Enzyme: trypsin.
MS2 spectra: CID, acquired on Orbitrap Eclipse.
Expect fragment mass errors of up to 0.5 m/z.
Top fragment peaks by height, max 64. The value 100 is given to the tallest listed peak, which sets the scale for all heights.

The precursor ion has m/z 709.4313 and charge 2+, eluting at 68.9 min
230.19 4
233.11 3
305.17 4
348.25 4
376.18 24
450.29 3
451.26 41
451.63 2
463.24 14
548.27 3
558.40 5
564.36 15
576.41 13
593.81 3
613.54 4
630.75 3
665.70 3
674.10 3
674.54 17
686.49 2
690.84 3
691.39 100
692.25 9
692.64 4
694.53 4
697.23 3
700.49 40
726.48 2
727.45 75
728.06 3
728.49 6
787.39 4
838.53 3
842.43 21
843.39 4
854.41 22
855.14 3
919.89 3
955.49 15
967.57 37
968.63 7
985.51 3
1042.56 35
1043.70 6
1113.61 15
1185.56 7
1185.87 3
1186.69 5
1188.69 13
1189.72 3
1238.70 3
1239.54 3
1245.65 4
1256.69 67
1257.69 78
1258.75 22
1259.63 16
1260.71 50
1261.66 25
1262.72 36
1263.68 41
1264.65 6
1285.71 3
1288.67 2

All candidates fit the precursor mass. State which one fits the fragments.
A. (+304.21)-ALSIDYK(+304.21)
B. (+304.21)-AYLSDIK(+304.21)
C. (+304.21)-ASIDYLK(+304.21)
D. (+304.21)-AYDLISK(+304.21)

Candidate C, (+304.21)-ASIDYLK(+304.21). The b and y ion matches total 6 for A, 6 for B, 12 for C and 4 for D.

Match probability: 99%
Fragment assignments: b4 at 691.39, y3 at 727.45, y1 at 451.26, precursor-18^2 at 700.49, b6 at 967.57, y6 at 1042.56, b1 at 376.18, b5 at 854.41, y4 at 842.43, y2 at 564.36, y5 at 955.49, b2 at 463.24, b3 at 576.41, b4 isotope at 692.25, b6 isotope at 968.63, y6 isotope at 1043.70, b3-18 at 558.40, y4 isotope at 843.39, a1 at 348.25, a3 at 548.27